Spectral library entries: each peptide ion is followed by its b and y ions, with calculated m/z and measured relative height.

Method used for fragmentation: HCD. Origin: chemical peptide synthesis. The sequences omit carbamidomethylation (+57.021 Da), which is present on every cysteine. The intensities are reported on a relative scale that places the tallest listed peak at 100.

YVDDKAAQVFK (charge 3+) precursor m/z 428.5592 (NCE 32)
147.113; 88 "y1" | 197.128; 20 "y3 2+" | 261.158; 2 "y4 2+"
263.139; 15 "b2" | 294.181; 78 "y2" | 378.166; 2 "b3"
393.250; 30 "y3" | 396.242; 32 "y7 2+" | 453.756; 40 "y8 2+"
511.269; 62 "y9 2+" | 521.308; 17 "y4" | 560.803; 22 "y10 2+"
592.345; 58 "y5" | 663.382; 100 "y6" | 692.325; 8 "b6"
791.477; 13 "y7" | 891.421; 2 "b8" | 906.504; 10 "y8"
1021.531; 10 "y9"

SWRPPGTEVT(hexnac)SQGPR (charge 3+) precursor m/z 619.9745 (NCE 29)
175.119; 5 "y1" | 272.172; 6 "y2" | 274.119; 20 "b2"
329.193; 24 "y3" | 430.220; 100 "b3" | 457.252; 10 "y4"
505.756; 11 "b9 2+" | 544.284; 37 "y5" | 782.394; 8 "b7"
792.902; 19 "y13 2+" | 848.411; 7 "y6" | 911.437; 70 "b8"
1010.505; 9 "b9"

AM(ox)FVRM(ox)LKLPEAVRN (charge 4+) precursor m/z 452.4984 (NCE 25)
133.061; 5 "y1" | 219.080; 15 "b2" | 230.137; 2 "y4 2+"
289.162; 4 "y2" | 311.163; 1 "b5 2+" | 343.185; 31 "y6 2+"
366.148; 2 "b3" | 388.230; 10 "y3" | 399.727; 6 "y7 2+"
407.228; 4 "b10 3+" | 448.259; 15 "y11 3+" | 450.242; 5 "b11 3+"
459.267; 23 "y4" | 463.775; 1 "y8 2+" | 473.921; 2 "b12 3+"
481.282; 12 "y12 3+" | 505.270; 1 "b8 2+" | 530.305; 100 "y13 3+"
561.812; 5 "b9 2+" | 579.316; 34 "y14 3+" | 588.310; 7 "y5"
593.834; 1 "y10 2+" | 674.859; 3 "b11 2+" | 685.363; 17 "y6"
798.447; 2 "y7"

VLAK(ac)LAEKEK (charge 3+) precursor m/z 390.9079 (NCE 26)
147.113; 6 "y1" | 213.160; 11 "b2" | 276.155; 5 "y2"
284.197; 2 "b3" | 404.250; 9 "y3" | 444.263; 31 "y7 2+"
454.302; 2 "b4" | 479.782; 100 "y8 2+" | 533.293; 10 "y4"
536.324; 63 "y9 2+" | 604.330; 34 "y5" | 717.414; 62 "y6"
887.520; 12 "y7" | 958.557; 5 "y8"

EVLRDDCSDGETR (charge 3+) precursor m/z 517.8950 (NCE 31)
175.119; 15 "y1" | 229.118; 8 "b2" | 276.167; 45 "y2"
289.132; 2 "y5 2+" | 405.209; 10 "y3" | 412.664; 1 "y7 2+"
462.231; 100 "y4" | 577.258; 80 "y5" | 605.741; 26 "y10 2+"
662.283; 87 "y11 2+" | 664.290; 68 "y6" | 711.818; 7 "y12 2+"
728.357; 13 "b6" | 824.320; 9 "y7" | 888.388; 4 "b7"
975.420; 1 "b8"

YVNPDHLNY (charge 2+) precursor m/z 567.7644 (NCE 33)
182.081; 24 "y1" | 263.139; 83 "b2" | 296.124; 7 "y2"
377.182; 20 "b3" | 379.677; 7 "y6 2+" | 409.208; 3 "y3"
477.227; 3 "b8 2+" | 546.267; 57 "y4" | 661.294; 10 "y5"
726.321; 4 "b6" | 758.347; 100 "y6" | 839.405; 7 "b7"
872.390; 96 "y7" | 953.448; 7 "b8" | 971.458; 15 "y8"

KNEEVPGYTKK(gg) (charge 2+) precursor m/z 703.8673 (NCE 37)
243.145; 9 "b2" | 261.156; 26 "y1" | 372.188; 5 "b3"
389.251; 39 "y2" | 490.298; 28 "y3" | 501.230; 8 "b4"
600.299; 13 "b5" | 653.362; 8 "y4" | 710.383; 7 "y5"
807.436; 100 "y6" | 906.504; 9 "y7" | 1164.589; 4 "y9"
1278.632; 4 "y10"

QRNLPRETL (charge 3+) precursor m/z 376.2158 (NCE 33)
132.102; 32 "y1" | 285.167; 25 "b2" | 383.228; 39 "b6 2+"
399.210; 98 "b3" | 447.749; 38 "b7 2+" | 498.273; 29 "b8 2+"
512.294; 18 "b4" | 518.293; 16 "y4" | 615.346; 100 "y5"

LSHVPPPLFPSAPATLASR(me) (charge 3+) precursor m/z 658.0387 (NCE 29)
189.135; 1 "y1" | 316.182; 12 "b6 2+" | 338.182; 7 "b3"
347.204; 2 "y3" | 364.708; 20 "b7 2+" | 365.216; 28 "y7 2+"
400.735; 6 "y8 2+" | 421.250; 7 "b8 2+" | 437.251; 14 "b4"
460.288; 4 "y4" | 492.777; 62 "y10 2+" | 494.784; 8 "b9 2+"
534.303; 5 "b5" | 543.311; 1 "b10 2+" | 561.336; 9 "y5"
566.311; 13 "y11 2+" | 622.345; 1 "b12 2+" | 631.356; 2 "b6"
632.373; 9 "y6" | 719.906; 2 "y14 2+" | 728.409; 2 "b7"
729.425; 100 "y7" | 768.433; 6 "y15 2+" | 800.462; 18 "y8"
841.493; 31 "b8" | 887.495; 26 "y9" | 984.547; 70 "y10"
988.561; 38 "b9" | 1131.616; 4 "y11" | 1243.683; 2 "b12"
1244.700; 4 "y12"

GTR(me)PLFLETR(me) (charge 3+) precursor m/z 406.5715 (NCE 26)
189.135; 11 "y1" | 266.658; 9 "y4 2+" | 270.169; 4 "b5 2+"
290.182; 50 "y2" | 329.193; 9 "b3" | 343.703; 16 "b6 2+"
400.245; 5 "b7 2+" | 419.225; 100 "y3" | 426.246; 2 "b4"
515.290; 4 "b9 2+" | 530.319; 6 "y8 2+" | 532.309; 77 "y4"
539.330; 60 "b5" | 679.377; 14 "y5" | 686.398; 73 "b6"
799.482; 6 "b7"

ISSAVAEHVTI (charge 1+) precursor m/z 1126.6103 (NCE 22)
469.277; 23 "y4" | 598.320; 10 "y5" | 658.341; 6 "b7"
669.357; 10 "y6" | 768.425; 3 "y7" | 795.400; 32 "b8"
894.468; 100 "b9" | 995.516; 32 "b10" | 1013.526; 3 "y10"